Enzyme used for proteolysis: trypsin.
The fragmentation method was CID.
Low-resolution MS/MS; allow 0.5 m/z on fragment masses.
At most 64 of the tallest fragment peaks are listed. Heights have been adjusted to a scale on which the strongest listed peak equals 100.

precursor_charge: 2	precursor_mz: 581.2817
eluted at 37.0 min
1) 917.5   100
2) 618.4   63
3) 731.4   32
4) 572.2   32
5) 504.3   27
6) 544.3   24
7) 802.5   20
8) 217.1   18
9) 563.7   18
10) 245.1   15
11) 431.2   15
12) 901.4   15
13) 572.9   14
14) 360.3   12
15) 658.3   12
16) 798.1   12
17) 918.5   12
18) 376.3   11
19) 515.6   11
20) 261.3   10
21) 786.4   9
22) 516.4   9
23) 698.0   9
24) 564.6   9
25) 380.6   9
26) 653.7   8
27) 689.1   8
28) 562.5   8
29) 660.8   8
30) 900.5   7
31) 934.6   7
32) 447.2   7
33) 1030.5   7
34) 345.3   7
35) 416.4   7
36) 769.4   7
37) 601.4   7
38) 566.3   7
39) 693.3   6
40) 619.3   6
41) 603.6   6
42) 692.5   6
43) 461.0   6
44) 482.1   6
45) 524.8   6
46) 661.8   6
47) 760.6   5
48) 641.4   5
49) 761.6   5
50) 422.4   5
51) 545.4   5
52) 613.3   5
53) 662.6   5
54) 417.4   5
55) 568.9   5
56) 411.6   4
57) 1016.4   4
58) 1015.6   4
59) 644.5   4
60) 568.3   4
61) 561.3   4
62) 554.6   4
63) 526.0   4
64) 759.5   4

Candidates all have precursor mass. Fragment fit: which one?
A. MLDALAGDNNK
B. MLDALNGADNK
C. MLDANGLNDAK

Option: B; peptide: MLDALNGADNK. Matched b and y ions by option: 13 for A, 18 for B and 11 for C.

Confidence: secure, 99%
Fragment annotation: 217.1 [a(2)] | 245.1 [b(2)] | 261.3 [y(2)] | 360.3 [b(3)] | 376.3 [y(3)] | 431.2 [b(4)] | 447.2 [y(4)] | 504.3 [y(5)] | 544.3 [b(5)] | 545.4 [b(5) isotope] | 572.2 [p-H2O^2+] | 601.4 [y(6)-NH3] | 618.4 [y(6)] | 619.3 [y(6) isotope] | 641.4 [b(6)-NH3] | 658.3 [b(6)] | 731.4 [y(7)] | 769.4 [b(8)-NH3] | 786.4 [b(8)] | 802.5 [y(8)] | 900.5 [y(9)-NH3] | 901.4 [b(9)] | 917.5 [y(9)] | 918.5 [y(9) isotope] | 1015.6 [b(10)] | 1030.5 [y(10)]